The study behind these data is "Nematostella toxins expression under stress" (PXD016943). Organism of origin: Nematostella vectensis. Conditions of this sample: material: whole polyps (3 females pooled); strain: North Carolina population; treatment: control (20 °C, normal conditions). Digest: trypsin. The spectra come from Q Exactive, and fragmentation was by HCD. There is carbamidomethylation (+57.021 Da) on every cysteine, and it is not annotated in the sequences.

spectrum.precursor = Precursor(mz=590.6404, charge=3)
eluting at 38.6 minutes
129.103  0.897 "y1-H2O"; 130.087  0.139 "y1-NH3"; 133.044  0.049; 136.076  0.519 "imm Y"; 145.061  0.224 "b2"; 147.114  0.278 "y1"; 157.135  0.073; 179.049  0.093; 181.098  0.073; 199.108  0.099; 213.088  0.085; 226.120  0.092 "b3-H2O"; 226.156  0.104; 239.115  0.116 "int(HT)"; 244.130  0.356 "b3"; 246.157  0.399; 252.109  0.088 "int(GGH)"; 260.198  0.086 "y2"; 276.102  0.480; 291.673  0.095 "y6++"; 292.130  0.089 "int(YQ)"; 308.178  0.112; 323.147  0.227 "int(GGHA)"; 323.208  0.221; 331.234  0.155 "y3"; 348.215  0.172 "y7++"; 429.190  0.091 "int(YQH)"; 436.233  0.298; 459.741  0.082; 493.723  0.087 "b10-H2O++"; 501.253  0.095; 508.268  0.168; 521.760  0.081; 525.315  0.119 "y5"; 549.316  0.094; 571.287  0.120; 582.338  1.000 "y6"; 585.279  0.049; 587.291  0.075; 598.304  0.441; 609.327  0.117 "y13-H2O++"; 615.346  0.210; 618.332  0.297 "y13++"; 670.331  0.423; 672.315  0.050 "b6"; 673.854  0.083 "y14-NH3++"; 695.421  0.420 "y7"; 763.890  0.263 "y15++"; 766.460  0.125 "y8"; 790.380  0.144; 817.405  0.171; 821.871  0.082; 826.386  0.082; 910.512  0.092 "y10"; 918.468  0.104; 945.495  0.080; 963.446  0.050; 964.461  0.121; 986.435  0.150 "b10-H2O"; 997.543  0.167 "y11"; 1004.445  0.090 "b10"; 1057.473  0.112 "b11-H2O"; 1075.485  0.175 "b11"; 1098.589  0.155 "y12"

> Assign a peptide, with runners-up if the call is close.
1. SGVYQHTSGSALGGHAIK (very high)

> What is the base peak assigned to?
The peak at m/z 582.338 comes from y6, that is, the last 6 residues (GGHAIK), charge 1+.

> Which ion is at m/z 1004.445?
The identity of the m/z 1004.445 peak is b10: the first 10 residues (SGVYQHTSGS), charge 1+.

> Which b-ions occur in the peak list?
b2, b3, b6, b10 and b11.